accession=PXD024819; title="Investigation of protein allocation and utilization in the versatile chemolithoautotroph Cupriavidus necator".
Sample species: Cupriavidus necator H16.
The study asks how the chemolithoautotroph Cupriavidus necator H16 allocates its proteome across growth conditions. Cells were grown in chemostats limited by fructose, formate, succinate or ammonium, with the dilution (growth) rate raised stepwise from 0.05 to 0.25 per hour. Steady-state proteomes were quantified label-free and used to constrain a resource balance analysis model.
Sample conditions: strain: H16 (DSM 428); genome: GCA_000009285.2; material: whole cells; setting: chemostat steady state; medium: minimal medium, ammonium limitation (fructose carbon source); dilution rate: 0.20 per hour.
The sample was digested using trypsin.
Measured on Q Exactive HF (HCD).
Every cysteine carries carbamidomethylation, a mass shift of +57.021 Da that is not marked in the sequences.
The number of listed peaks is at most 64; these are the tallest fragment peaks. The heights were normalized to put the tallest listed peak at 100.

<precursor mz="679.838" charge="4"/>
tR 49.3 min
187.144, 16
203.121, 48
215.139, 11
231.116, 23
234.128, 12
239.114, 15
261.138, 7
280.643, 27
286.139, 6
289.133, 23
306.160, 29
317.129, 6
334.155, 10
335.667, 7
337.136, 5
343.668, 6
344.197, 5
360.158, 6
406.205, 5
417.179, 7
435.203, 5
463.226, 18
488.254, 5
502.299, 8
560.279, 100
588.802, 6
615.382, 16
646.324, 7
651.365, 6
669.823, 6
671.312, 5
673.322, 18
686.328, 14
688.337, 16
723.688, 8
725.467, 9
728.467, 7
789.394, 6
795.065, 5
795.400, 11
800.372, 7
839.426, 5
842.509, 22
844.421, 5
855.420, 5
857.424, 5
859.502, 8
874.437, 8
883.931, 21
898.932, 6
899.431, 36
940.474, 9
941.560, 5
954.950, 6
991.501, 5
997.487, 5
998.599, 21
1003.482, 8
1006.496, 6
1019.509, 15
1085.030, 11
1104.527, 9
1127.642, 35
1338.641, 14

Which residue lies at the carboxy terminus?
R, that is, arginine.

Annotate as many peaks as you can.
y4: 406.205
y5: 463.226
y6: 560.279
y6^2: 280.643
y7: 688.337
y9: 874.437
y10: 1003.482
y11: 1104.527
y13: 1338.641
y13^2: 669.823
y16^2: 855.420
y17^2: 883.931
y18^2: 940.474
y20^2: 1019.509
y21^2: 1085.030
y21^3: 723.688
y23^3: 795.065
b2: 334.155
b3: 435.203
b15^2: 857.424
y7-NH3: 671.312
y7-H2O^2: 335.667
b18-NH3^2: 1006.496
a2: 306.160
int TL-CO: 187.144
int TL: 215.139
int HT: 239.114
y23^3 iso1: 795.400

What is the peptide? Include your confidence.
{"WFTLMGTLGGKWPHTESVQPGGSSR": "99%"}

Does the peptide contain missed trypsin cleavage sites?
The missed-cleavage count is 1, with no cut after K11.

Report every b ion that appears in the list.
b2, b3 and b15.